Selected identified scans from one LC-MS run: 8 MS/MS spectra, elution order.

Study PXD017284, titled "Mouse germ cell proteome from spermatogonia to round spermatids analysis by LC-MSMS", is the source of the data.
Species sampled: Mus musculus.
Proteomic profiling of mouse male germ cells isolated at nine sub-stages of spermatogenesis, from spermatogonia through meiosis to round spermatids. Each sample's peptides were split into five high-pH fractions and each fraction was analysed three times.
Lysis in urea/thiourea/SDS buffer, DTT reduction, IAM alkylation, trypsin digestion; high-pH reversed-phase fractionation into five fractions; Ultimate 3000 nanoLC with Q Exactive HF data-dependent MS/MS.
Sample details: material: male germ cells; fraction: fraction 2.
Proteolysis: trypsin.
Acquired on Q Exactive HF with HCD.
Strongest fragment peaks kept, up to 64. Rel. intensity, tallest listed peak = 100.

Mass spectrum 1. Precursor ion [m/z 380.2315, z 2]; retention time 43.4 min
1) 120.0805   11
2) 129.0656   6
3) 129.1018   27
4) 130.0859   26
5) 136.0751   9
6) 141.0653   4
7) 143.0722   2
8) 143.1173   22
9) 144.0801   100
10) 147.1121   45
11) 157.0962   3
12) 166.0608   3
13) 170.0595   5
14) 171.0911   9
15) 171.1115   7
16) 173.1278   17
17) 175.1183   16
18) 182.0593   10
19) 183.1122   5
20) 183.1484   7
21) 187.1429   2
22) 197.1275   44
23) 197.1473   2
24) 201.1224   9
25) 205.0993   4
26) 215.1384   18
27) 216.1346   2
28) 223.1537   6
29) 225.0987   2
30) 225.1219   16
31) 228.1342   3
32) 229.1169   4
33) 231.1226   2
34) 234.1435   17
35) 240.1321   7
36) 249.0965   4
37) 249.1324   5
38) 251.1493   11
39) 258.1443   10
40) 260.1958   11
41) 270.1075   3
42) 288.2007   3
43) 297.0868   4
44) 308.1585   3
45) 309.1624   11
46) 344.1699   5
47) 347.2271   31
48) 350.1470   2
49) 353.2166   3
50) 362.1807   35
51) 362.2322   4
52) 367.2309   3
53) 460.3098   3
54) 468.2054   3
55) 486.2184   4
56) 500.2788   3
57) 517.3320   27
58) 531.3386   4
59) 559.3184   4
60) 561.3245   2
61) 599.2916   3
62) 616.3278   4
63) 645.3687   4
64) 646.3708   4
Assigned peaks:
m/z 147.11: y1
m/z 260.20: y2
m/z 347.23: y3
m/z 460.31: y4
m/z 517.33: y5
m/z 129.10: y1-H2O
m/z 130.09: y1-NH3
m/z 225.12: b2-H2O
m/z 215.14: a2
m/z 240.13: int GIS-H2O
m/z 258.14: int GIS
Candidate: ELGISIK
Assignment confidence: 0.90
Runners-up: ELGISLK, 0.05
Theoretical neutral mass: 758.4538 Da
Mass error: -7.0 ppm
Share of listed intensity explained: 32%
Cleavages seen: 5 of 6
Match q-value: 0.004

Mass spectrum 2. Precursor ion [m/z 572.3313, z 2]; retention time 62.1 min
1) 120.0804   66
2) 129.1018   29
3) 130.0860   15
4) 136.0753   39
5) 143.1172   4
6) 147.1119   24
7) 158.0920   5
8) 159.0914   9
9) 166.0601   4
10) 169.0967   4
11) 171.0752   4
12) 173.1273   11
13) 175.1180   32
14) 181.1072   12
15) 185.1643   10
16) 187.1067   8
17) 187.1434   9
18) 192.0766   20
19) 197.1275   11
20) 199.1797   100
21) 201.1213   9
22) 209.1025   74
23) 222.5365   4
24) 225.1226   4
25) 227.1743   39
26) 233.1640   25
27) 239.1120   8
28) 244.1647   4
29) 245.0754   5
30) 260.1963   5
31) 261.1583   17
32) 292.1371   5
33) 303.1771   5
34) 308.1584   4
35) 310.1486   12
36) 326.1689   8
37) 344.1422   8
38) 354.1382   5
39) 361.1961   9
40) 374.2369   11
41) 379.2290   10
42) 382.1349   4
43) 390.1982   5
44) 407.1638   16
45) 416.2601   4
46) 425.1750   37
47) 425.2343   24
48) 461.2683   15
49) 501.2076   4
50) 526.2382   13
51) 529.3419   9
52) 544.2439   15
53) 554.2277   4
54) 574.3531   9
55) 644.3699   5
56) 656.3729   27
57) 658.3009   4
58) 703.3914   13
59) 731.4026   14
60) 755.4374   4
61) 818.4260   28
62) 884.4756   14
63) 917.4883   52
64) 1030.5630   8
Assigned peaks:
m/z 147.11: y1
m/z 260.20: y2
m/z 374.24: y3
m/z 461.27: y4
m/z 574.35: y5
m/z 703.39: y6
m/z 818.43: y7
m/z 917.49: y8
m/z 1030.56: y9
m/z 227.17: b2
m/z 884.48: b8
m/z 129.10: y1-H2O
m/z 130.09: y1-NH3
m/z 199.18: a2
m/z 344.14: int VDE
Candidate: IIVDELSNLK
Assignment confidence: 0.99
Runners-up: n/a
Theoretical neutral mass: 1142.6547 Da
Mass error: -5.8 ppm
Share of listed intensity explained: 37%
Cleavages seen: 9 of 9
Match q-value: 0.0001
Protein: Asnsd1 upstream reading frame (Asdurf, A0A494BB10)

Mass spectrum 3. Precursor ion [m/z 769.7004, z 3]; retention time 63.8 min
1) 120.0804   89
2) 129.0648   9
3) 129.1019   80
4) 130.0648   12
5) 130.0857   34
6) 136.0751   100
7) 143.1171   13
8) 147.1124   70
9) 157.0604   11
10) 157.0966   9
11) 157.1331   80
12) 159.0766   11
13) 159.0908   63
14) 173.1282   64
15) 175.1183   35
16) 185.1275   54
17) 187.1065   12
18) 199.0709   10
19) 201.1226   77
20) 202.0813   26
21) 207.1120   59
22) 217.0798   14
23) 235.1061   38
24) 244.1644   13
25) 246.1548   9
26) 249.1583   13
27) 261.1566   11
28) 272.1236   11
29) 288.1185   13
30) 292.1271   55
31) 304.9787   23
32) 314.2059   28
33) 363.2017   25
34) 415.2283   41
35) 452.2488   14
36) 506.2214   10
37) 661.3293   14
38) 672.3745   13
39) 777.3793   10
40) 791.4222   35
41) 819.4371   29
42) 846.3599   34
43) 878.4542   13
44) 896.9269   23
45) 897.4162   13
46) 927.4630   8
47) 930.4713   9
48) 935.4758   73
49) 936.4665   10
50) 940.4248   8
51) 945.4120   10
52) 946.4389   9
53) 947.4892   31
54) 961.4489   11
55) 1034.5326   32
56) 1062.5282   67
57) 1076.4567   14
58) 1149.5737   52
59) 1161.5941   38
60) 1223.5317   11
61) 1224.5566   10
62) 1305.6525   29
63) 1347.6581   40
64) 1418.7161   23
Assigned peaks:
m/z 147.11: y1
m/z 261.16: y2
m/z 415.23: y4
m/z 672.37: y6
m/z 819.44: y7
m/z 947.49: y8
m/z 1062.53: y9
m/z 1161.59: y10
m/z 1347.66: y11
m/z 1418.72: y12
m/z 896.93: y16 2+
m/z 961.45: y17 2+
m/z 185.13: b2
m/z 129.10: y1-H2O
m/z 130.09: y1-NH3
m/z 930.47: y8-NH3
m/z 157.13: a2
m/z 288.12: int EGT
m/z 120.08: immonium F
m/z 159.09: immonium W
Candidate: LANSEGTSEAWVDQFTRPGNK
Assignment confidence: 0.99
Runners-up: n/a
Theoretical neutral mass: 2306.0927 Da
Mass error: -5.8 ppm
Share of listed intensity explained: 43%
Cleavages seen: 13 of 20
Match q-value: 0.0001
Protein: Isoform 2 of Peroxisomal targeting signal 1 receptor (Pex5, O09012-2)

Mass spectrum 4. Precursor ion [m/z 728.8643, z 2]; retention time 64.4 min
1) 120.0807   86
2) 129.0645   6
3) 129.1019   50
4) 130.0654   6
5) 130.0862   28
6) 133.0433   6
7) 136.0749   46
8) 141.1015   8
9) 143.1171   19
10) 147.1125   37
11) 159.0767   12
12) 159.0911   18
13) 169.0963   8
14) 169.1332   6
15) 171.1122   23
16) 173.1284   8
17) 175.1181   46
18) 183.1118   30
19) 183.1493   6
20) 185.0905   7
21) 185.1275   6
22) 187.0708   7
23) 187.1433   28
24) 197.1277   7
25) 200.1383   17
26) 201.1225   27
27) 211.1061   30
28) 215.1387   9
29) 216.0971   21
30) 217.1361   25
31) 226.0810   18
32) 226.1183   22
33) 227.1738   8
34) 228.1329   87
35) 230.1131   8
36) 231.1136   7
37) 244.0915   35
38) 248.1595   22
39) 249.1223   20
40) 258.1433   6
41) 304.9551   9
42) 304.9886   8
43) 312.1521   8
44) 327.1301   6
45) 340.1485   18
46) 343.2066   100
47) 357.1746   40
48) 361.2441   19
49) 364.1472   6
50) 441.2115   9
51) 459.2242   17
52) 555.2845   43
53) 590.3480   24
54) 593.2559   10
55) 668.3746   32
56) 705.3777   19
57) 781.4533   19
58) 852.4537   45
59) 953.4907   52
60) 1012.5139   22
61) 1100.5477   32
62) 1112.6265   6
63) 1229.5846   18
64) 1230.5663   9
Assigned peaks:
m/z 147.11: y1
m/z 248.16: y2
m/z 361.24: y3
m/z 590.35: y5
m/z 705.38: y6
m/z 852.45: y7
m/z 953.49: y8
m/z 1100.55: y9
m/z 1229.58: y10
m/z 228.13: b2
m/z 357.17: b3
m/z 129.10: y1-H2O
m/z 130.09: y1-NH3
m/z 211.11: b2-NH3
m/z 340.15: b3-NH3
m/z 200.14: a2
m/z 364.15: int TFD
m/z 120.08: immonium F
Candidate: LNEFTFDTQITK
Assignment confidence: 0.99
Runners-up: n/a
Theoretical neutral mass: 1455.7246 Da
Mass error: -7.2 ppm
Share of listed intensity explained: 44%
Cleavages seen: 9 of 11
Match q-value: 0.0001
Protein: DNA-dependent protein kinase catalytic subunit (Prkdc, P97313)

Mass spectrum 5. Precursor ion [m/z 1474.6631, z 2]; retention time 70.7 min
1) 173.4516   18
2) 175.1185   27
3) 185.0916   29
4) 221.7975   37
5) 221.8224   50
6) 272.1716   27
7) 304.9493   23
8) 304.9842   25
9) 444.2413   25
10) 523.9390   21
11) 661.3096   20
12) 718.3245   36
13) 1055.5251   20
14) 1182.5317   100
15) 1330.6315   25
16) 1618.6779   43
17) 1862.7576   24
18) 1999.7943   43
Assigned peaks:
m/z 175.12: y1
m/z 272.17: y2
m/z 661.31: y5
m/z 718.32: y6
m/z 1182.53: y10
m/z 1618.68: y14
m/z 1862.76: y16
m/z 1999.79: y17
m/z 444.24: b4
m/z 1330.63: b11
m/z 185.09: b2-H2O
Candidate: TTQLTQYLHEDGYTDYGMIGC(cam)TQPR
Assignment confidence: 0.90
Runners-up: n/a
Theoretical neutral mass: 2947.3117 Da
Mass error: -0.0 ppm
Share of listed intensity explained: 67%
Cleavages seen: 9 of 24
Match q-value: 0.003

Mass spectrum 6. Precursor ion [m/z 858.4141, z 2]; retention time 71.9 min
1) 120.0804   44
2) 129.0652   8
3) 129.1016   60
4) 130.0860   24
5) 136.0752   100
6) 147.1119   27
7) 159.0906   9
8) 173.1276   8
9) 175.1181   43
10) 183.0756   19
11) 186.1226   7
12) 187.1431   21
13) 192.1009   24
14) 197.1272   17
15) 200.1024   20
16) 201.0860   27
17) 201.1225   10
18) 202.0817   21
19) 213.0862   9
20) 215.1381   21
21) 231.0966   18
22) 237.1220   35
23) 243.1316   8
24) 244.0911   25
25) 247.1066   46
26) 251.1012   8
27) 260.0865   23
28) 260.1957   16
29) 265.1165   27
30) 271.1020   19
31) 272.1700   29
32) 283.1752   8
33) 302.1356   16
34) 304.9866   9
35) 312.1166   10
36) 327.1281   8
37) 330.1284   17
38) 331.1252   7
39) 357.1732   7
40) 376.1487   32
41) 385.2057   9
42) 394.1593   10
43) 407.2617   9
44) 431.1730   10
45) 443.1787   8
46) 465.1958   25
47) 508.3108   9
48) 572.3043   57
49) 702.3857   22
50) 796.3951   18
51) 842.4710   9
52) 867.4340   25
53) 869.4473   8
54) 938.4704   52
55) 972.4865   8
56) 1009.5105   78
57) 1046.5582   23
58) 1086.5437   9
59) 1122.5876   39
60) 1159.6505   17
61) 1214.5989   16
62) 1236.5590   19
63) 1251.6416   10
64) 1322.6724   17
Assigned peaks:
m/z 147.11: y1
m/z 260.20: y2
m/z 407.26: y3
m/z 508.31: y4
m/z 796.40: y6
m/z 867.43: y7
m/z 938.47: y8
m/z 1009.51: y9
m/z 1122.59: y10
m/z 1251.64: y11
m/z 1322.67: y12
m/z 265.12: b2
m/z 394.16: b3
m/z 465.20: b4
m/z 129.10: y1-H2O
m/z 130.09: y1-NH3
m/z 247.11: b2-H2O
m/z 376.15: b3-H2O
m/z 237.12: a2
m/z 183.08: int EA-H2O
m/z 201.09: int EA
m/z 213.09: int TE-H2O
m/z 215.14: int EI-CO
m/z 231.10: int TE
m/z 243.13: int EI
m/z 302.14: int TEA
m/z 312.12: int EAE-H2O
m/z 330.13: int EAE
m/z 385.21: int AEIA
m/z 431.17: int TEAE
m/z 120.08: immonium F
m/z 136.08: immonium Y
Candidate: YTEAEIAAAC(cam)QTFLK
Assignment confidence: 0.99
Runners-up: n/a
Theoretical neutral mass: 1714.8236 Da
Mass error: -5.8 ppm
Share of listed intensity explained: 62%
Cleavages seen: 12 of 14
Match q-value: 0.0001
Protein: Alpha-ketoglutarate-dependent dioxygenase FTO (Fto, Q8BGW1)

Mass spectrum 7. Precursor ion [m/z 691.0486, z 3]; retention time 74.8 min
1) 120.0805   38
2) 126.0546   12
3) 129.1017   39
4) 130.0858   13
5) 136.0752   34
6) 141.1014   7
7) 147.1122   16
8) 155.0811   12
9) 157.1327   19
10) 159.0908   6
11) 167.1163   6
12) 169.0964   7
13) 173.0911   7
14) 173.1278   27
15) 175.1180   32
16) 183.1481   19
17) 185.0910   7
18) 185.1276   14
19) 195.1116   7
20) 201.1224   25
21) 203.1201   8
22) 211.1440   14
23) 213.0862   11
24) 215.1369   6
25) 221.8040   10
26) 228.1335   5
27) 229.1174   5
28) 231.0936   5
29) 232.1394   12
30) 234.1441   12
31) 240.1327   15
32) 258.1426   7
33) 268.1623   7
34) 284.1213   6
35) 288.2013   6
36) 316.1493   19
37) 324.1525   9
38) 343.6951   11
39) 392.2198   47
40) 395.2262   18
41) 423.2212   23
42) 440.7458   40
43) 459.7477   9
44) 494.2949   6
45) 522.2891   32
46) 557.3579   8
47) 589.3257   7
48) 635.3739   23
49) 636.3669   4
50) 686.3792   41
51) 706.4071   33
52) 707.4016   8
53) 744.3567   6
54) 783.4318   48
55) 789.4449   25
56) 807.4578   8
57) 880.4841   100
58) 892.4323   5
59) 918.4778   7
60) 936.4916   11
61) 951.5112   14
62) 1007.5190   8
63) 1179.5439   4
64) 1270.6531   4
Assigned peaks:
m/z 175.12: y1
m/z 195.11: y3 2+
m/z 589.33: y5
m/z 686.38: y6
m/z 343.70: y6 2+
m/z 783.43: y7
m/z 392.22: y7 2+
m/z 880.48: y8
m/z 440.75: y8 2+
m/z 185.13: b2
m/z 706.41: b7
m/z 167.12: b2-H2O
m/z 157.13: a2
m/z 324.15: int PPE
m/z 395.23: int PPSL
m/z 423.22: int PPEV
m/z 494.29: int PPSLV
m/z 522.29: int PPEVV
m/z 635.37: int PPEVVI
Candidate: LAPPEVVIATEAPPPSLVDR
Assignment confidence: 0.90
Runners-up: n/a
Theoretical neutral mass: 2070.1361 Da
Mass error: -5.9 ppm
Share of listed intensity explained: 49%
Cleavages seen: 8 of 19
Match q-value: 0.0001
Protein: Protein Abitram (Abitram, Q80ZQ9)

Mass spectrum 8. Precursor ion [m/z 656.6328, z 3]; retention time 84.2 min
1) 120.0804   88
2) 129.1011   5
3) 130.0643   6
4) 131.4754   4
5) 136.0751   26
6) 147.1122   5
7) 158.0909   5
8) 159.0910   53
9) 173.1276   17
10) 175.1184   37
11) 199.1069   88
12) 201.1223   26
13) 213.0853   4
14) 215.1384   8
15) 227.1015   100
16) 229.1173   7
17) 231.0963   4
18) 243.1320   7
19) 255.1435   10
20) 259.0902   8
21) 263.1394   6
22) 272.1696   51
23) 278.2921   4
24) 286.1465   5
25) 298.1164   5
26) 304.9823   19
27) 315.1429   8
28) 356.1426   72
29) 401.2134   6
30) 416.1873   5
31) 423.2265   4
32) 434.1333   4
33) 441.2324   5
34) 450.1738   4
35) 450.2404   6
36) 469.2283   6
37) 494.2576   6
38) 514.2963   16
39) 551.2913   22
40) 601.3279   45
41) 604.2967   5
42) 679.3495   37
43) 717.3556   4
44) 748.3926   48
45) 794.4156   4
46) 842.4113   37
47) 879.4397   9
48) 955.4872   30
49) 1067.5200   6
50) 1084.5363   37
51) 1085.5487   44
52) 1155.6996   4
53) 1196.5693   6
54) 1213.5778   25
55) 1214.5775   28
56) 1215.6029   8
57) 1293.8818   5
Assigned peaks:
m/z 175.12: y1
m/z 272.17: y2
m/z 401.21: y3
m/z 514.30: y4
m/z 601.33: y5
m/z 748.39: y6
m/z 879.44: y7
m/z 229.12: b2
m/z 158.09: y1-NH3
m/z 255.14: y2-NH3
m/z 201.12: a2
m/z 434.13: int TC(cam)GD
m/z 120.08: immonium F
m/z 159.09: immonium W
Candidate: DLWQTC(cam)GDLMFSLEPR
Assignment confidence: 0.99
Runners-up: n/a
Theoretical neutral mass: 1966.8917 Da
Mass error: -7.7 ppm
Share of listed intensity explained: 35%
Cleavages seen: 8 of 15
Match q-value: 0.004